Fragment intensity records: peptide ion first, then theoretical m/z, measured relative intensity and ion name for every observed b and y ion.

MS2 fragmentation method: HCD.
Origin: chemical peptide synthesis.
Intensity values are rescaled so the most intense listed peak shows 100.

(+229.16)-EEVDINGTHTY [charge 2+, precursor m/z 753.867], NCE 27
283.129/7 [y2+] 359.213/4 [b1+] 420.188/28 [y3+] 488.255/8 [b2+] 578.257/6 [y5+]
587.324/8 [b3+] 612.807/79 [b9++] 663.330/100 [b10++] 692.300/4 [y6+] 702.351/65 [b4+]
805.384/14 [y7+] 815.435/23 [b5+] 920.411/3 [y8+] 929.478/27 [b6+] 986.499/33 [b7+]
1087.547/99 [b8+] 1148.522/3 [y10+] 1224.606/4 [b9+]

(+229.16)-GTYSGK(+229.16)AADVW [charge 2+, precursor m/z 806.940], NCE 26
287.192/2 [b1+] 388.239/2 [b2+] 526.811/3 [b6++] 551.303/2 [b3+] 562.329/4 [b7++]
597.848/6 [b8++] 638.335/2 [b4+] 655.361/100 [b9++] 704.895/35 [b10++] 975.546/3 [y7+]
1062.578/3 [y8+] 1225.641/3 [y9+] 1309.715/1 [b9+] 1326.689/2 [y10+]

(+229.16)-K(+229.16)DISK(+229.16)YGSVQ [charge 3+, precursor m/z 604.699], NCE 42
147.076/41 [y1+] 246.145/7 [y2+] 294.218/6 [b1++] 351.731/100 [b2++] 408.273/6 [b3++]
451.789/7 [b4++] 587.428/4 [b1+] 630.418/5 [b5++] 702.455/15 [b2+] 711.950/3 [b6++]
740.461/9 [b7++] 783.977/6 [b8++] 815.539/3 [b3+] 902.571/3 [b4+] 910.520/2 [y6+]
997.552/4 [y7+] 1110.636/4 [y8+] 1225.663/3 [y9+]

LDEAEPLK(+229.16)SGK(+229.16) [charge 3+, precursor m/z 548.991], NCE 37
229.118/17 [b2+] 358.161/6 [b3+] 376.276/5 [y1+] 429.198/3 [b4+] 433.297/6 [y2+]
439.297/15 [y4++] 495.839/8 [y5++] 520.329/13 [y3+] 544.366/100 [y6++] 608.887/14 [y7++]
644.405/15 [y8++] 708.927/8 [y9++] 766.440/8 [y10++] 877.587/1 [y4+]

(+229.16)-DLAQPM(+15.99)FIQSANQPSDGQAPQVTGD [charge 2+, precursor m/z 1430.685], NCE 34
292.114/4 [y3+] 345.197/13 [b1+] 391.182/5 [y4+] 458.281/16 [b2+] 519.241/3 [y5+]
529.318/31 [b3+] 616.294/82 [y6+] 657.377/100 [b4+] 687.331/18 [y7+] 754.430/3 [b5+]
901.465/10 [b6+] 1048.533/17 [b7+] 1161.618/19 [b8+] 1171.523/19 [y12+] 1289.676/15 [b9+]
1376.708/5 [b10+] 1447.745/4 [b11+] 1561.788/5 [b12+] 1689.847/9 [b13+]

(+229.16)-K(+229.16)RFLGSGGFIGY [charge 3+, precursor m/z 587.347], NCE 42
182.081/48 [y1+] 239.103/22 [y2+] 372.268/3 [b2++] 502.344/2 [b4++] 530.855/2 [b5++]
574.371/4 [b6++] 587.428/3 [b1+] 602.882/21 [b7++] 631.393/100 [b8++] 704.927/24 [b9++]
761.469/1 [b10++] 1261.778/6 [b8+] 1408.847/2 [b9+]

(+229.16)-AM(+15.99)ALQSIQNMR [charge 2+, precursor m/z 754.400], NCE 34
175.119/76 [y1+] 301.207/100 [b1+] 306.159/16 [y2+] 420.202/21 [y3+] 448.243/24 [b2+]
519.280/23 [b3+] 548.261/21 [y4+] 632.364/26 [b4+] 661.345/22 [y5+] 748.377/45 [y6+]
760.422/30 [b5+] 847.455/36 [b6+] 876.436/52 [y7+] 960.539/16 [b7+] 989.520/43 [y8+]
1060.557/55 [y9+] 1088.597/16 [b8+] 1202.640/11 [b9+] 1207.592/15 [y10+]

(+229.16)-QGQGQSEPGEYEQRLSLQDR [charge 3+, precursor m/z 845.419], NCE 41
175.119/100 [y1+] 290.146/8 [y2+] 358.229/42 [b1+] 415.250/28 [b2+] 418.204/10 [y3+]
508.286/29 [y8++] 531.289/8 [y4+] 543.309/38 [b3+] 600.330/25 [b4+] 618.321/22 [y5+]
654.339/14 [y10++] 728.389/28 [b5+] 731.405/20 [y6+] 795.897/39 [y13++] 815.421/20 [b6+]
860.418/6 [y14++] 903.935/3 [y15++] 944.464/30 [b7+] 1060.504/3 [y18++] 1089.015/7 [y19++]
1180.569/8 [b19++] 1227.580/5 [b10+]

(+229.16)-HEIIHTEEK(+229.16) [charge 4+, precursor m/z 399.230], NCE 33
184.118/34 [b1++] 248.639/17 [b2++] 287.171/15 [b5+++] 305.182/13 [b3++] 320.854/8 [b6+++]
363.868/5 [b7+++] 367.229/60 [b1+] 376.276/100 [y1+] 430.253/19 [b5++] 436.737/13 [y5++]
480.777/7 [b6++] 493.279/9 [y6++] 496.272/44 [b2+] 505.318/86 [y2+] 545.298/8 [b7++]
609.356/41 [b3+] 634.361/33 [y3+] 722.440/44 [b4+] 735.409/21 [y4+] 872.468/5 [y5+]

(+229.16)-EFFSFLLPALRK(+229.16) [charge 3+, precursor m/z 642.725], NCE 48
266.692/2 [y2++] 323.234/3 [y3++] 359.213/88 [b1+] 376.276/70 [y1+] 407.279/17 [y5++]
463.821/4 [y6++] 506.281/63 [b2+] 520.363/3 [y7++] 532.377/3 [y2+] 593.897/3 [y8++]
637.413/4 [y9++] 645.461/3 [y3+] 653.350/55 [b3+] 710.948/4 [y10++] 716.498/5 [y4+]
740.382/100 [b4+] 813.551/47 [y5+] 887.450/54 [b5+] 926.635/14 [y6+] 1000.534/19 [b6+]
1039.719/8 [y7+] 1113.618/5 [b7+] 1186.787/5 [y8+] 1210.671/4 [b8+] 1273.819/9 [y9+]
1420.888/3 [y10+]